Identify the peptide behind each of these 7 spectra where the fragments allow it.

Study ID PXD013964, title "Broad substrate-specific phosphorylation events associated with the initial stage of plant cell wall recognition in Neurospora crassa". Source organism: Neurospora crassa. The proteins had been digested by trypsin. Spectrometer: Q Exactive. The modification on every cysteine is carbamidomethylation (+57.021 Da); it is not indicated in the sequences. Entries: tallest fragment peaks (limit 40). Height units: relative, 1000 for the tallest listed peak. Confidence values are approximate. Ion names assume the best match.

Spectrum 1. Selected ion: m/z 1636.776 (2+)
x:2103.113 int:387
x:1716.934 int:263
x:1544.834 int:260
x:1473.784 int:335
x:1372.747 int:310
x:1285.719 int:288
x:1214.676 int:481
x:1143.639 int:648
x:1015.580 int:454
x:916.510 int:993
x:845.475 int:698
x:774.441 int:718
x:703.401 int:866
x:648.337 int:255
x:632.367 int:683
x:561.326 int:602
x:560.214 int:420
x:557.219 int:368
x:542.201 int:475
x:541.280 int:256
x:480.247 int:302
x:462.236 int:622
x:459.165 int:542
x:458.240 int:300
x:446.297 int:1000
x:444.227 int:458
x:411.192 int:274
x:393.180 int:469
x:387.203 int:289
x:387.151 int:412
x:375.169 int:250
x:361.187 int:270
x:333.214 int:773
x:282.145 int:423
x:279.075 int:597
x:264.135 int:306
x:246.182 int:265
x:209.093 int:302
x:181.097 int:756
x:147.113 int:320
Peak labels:
* 147.113 = y1
* 246.182 = y2
* 333.214 = y3
* 446.297 = y4
* 561.326 = y5
* 632.367 = y6
* 703.401 = y7
* 774.441 = y8
* 845.475 = y9
* 916.510 = y10
* 1015.580 = y11
* 1143.639 = y13
* 1214.676 = y14
* 1285.719 = y15
* 1372.747 = y16
* 1473.784 = y17
* 1544.834 = y18
* 2103.113 = y24
* 387.151 = b4-H2O
* 279.075 = internal-T[+79.9663]P
* 361.187 = internal-AFAA
* 387.203 = internal-PAFA
* 458.240 = internal-PAFAA
ID: STSEST[+79.9663]PTPTTPAFAATATSAAGAVAAAAADLSVK - 0.25 or STSESTPT[+79.9663]PTTPAFAATATSAAGAVAAAAADLSVK - 0.20 or STSES[+79.9663]TPTPTTPAFAATATSAAGAVAAAAADLSVK - 0.15 or STSESTPTPTT[+79.9663]PAFAATATSAAGAVAAAAADLSVK - 0.15
The doubt is over which residue is modified.
Neutral mass: 3271.537 Da

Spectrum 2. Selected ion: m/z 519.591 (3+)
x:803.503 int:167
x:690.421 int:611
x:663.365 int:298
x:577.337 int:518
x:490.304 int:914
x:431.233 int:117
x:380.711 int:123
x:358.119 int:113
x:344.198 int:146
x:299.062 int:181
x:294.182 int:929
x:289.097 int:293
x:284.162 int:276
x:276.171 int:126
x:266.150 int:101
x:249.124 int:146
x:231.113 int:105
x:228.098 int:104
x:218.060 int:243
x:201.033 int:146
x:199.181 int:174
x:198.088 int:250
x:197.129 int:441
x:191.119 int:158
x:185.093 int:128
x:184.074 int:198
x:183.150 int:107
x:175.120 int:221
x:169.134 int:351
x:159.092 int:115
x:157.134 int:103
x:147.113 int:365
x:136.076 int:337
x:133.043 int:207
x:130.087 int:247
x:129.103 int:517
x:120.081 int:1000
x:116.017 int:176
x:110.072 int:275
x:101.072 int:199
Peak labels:
* 147.113 = y1
* 294.182 = y2
* 197.129 = y3++
* 490.304 = y4
* 577.337 = y5
* 690.421 = y6
* 803.503 = y7
* 218.060 = b2
* 289.097 = b3
* 129.103 = y1-H2O
* 130.087 = y1-NH3
* 276.171 = y2-H2O
* 185.093 = internal-SP
* 266.150 = internal-SPV-H2O
* 284.162 = internal-SPV
* 344.198 = internal-PVF
* 431.233 = internal-SPVF
* 120.081 = imm F
* 133.043 = imm C(cam)
ID: GCAFSCAILSPVFK - 0.99
Chemical formula: C70H109N17O19S2; Matched intensity: 65%; Backbone bonds with an ion: 9 of 13; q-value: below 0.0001; Protein's organism: Neurospora crassa; Neutral mass: 1555.751 Da

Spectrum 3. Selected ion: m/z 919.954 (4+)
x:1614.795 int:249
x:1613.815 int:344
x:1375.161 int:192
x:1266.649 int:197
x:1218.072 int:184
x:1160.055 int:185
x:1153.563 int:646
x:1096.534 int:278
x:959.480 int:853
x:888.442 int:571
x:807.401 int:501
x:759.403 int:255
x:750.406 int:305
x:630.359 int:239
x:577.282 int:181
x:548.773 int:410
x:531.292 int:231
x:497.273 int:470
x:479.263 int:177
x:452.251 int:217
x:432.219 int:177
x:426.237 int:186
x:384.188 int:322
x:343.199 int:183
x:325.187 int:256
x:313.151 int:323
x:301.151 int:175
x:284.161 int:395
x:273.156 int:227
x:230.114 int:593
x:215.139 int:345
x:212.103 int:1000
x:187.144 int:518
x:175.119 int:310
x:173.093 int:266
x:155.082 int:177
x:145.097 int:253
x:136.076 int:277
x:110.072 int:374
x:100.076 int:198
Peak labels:
* 175.119 = y1
* 432.219 = y3
* 531.292 = y4
* 630.359 = y5
* 759.403 = y6
* 888.442 = y7
* 959.480 = y8
* 1096.534 = y9
* 548.773 = y9++
* 1153.563 = y10
* 577.282 = y10++
* 1266.649 = y11
* 1613.815 = y14
* 807.401 = y14++
* 1160.055 = y20++
* 173.093 = b2
* 230.114 = b3
* 301.151 = b4
* 155.082 = b2-H2O
* 212.103 = b3-H2O
* 384.188 = b5-H2O
* 497.273 = b6-H2O
* 1614.795 = b31-NH3++
* 145.097 = a2
* 273.156 = a4
* 187.144 = internal-TL-CO
* 215.139 = internal-TL
* 343.199 = internal-GATL
* 110.072 = imm H
* 136.076 = imm Y
ID: ATGATLLSTLSDLNGDEKFEPSYLGHAEEVVQER - 0.90
Chemical formula: C159H250N42O58; Matched intensity: 82%; Backbone bonds with an ion: 15 of 33; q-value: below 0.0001; Protein's organism: Neurospora crassa; Neutral mass: 3675.787 Da

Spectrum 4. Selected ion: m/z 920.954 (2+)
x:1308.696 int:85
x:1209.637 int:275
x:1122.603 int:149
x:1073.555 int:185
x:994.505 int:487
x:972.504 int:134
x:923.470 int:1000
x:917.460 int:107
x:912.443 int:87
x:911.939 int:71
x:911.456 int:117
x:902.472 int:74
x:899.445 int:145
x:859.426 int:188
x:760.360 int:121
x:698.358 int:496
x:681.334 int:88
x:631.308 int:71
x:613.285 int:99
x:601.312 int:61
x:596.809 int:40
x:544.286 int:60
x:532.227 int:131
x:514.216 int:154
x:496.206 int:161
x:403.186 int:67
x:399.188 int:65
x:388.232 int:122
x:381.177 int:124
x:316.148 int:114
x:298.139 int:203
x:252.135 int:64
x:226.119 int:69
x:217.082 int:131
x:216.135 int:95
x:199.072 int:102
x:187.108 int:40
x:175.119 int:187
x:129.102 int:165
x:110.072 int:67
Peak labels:
* 175.119 = y1
* 388.232 = y3
* 631.308 = y5
* 760.360 = y6
* 859.426 = y7
* 972.504 = y8
* 1073.555 = y9
* 596.809 = y10-H2O++
* 911.939 = parent-H2O++
* 912.443 = parent-NH3++
* 110.072 = imm H
ID: AADSGTQHTIVEQDNVR - 0.90
Chemical formula: C74H121N25O30; Matched intensity: 21%; Backbone bonds with an ion: 7 of 16; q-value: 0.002; Protein's organism: Neurospora crassa; Neutral mass: 1839.893 Da

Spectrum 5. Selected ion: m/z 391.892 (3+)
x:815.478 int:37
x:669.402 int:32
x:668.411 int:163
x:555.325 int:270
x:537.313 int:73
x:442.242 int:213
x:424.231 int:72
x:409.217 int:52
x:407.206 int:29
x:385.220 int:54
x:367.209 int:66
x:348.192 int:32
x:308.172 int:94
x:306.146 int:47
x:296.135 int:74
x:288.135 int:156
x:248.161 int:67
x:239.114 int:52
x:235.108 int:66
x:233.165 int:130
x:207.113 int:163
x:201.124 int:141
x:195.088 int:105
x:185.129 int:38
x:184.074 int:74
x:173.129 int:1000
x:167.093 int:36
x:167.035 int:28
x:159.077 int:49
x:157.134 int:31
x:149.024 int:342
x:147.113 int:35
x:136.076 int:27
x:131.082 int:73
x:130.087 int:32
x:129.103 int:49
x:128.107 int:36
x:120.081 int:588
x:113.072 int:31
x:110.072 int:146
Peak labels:
* 147.113 = y1
* 248.161 = y2
* 385.220 = y3
* 442.242 = y4
* 555.325 = y5
* 668.411 = y6
* 815.478 = y7
* 201.124 = b2
* 129.103 = y1-H2O
* 130.087 = y1-NH3
* 367.209 = y3-H2O
* 424.231 = y4-H2O
* 537.313 = y5-H2O
* 173.129 = a2
* 131.082 = internal-AS-CO
* 157.134 = internal-LA-CO
* 159.077 = internal-AS
* 167.093 = internal-GH-CO
* 185.129 = internal-LA
* 195.088 = internal-GH
* 207.113 = internal-SF-CO
* 235.108 = internal-SF
* 239.114 = internal-HT
* 288.135 = internal-ASF-H2O
* 296.135 = internal-GHT
* 306.146 = internal-ASF
* 308.172 = internal-LGH
* 348.192 = internal-SFI
* 409.217 = internal-LGHT
* 110.072 = imm H
* 120.081 = imm F
ID: SLASFILGHTK - 0.99
Chemical formula: C54H88N14O15; Matched intensity: 85%; Backbone bonds with an ion: 8 of 10; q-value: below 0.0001; Protein's organism: Neurospora crassa; Neutral mass: 1172.654 Da

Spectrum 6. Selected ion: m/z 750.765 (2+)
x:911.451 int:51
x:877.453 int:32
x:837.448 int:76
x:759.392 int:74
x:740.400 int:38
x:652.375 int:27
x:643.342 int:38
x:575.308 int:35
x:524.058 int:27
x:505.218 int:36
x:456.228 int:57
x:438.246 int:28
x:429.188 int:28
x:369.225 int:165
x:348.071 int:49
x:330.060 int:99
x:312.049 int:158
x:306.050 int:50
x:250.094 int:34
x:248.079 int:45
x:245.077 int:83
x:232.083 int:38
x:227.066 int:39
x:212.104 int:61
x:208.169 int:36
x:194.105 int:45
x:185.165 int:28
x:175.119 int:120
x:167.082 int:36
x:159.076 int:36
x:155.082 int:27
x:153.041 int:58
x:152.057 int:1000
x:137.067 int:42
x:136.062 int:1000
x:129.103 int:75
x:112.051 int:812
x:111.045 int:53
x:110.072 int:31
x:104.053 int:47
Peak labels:
* 175.119 = y1
* 369.225 = y3
* 429.188 = y7++
* 245.077 = b2
* 438.246 = y4-H3PO4
* 575.308 = y5-H3PO4
* 759.392 = y7-H3PO4
* 227.066 = b2-H2O
* 104.053 = imm M
* 110.072 = imm H
ID: EDMS[+79.9663]TPSHS[+79.9663]PPR - 0.50 or EDMST[+79.9663]PSHS[+79.9663]PPR - 0.35
The doubt is over which residue is modified.
Protein's organism: Neurospora crassa; Neutral mass: 1499.515 Da

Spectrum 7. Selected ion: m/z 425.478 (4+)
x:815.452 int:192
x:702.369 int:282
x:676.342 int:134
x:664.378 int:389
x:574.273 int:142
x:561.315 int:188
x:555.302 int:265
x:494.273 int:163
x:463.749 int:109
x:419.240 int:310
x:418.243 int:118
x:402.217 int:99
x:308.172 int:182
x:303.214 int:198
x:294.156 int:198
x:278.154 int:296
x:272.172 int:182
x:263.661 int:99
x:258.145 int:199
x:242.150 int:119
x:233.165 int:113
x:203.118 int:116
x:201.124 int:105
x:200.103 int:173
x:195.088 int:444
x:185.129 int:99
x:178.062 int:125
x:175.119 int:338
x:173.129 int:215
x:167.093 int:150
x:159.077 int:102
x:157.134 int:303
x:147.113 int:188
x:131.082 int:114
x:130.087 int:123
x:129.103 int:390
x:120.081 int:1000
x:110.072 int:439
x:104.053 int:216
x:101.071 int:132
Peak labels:
* 147.113 = y1
* 303.214 = y2
* 418.243 = y3
* 555.302 = y4
* 278.154 = y4++
* 702.369 = y5
* 815.452 = y6
* 294.156 = b3
* 130.087 = y1-NH3
* 463.749 = y7-NH3++
* 129.103 = a2
* 167.093 = internal-GH-CO
* 195.088 = internal-GH
* 200.103 = internal-AQ
* 242.150 = internal-QL
* 308.172 = internal-GHL
* 101.071 = imm Q
* 104.053 = imm M
* 110.072 = imm H
* 120.081 = imm F
ID: VGHLFMAQLFHDRK - 0.99
Chemical formula: C78H119N23O18S; Matched intensity: 60%; Backbone bonds with an ion: 7 of 13; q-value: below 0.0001; Protein's organism: Neurospora crassa; Neutral mass: 1697.883 Da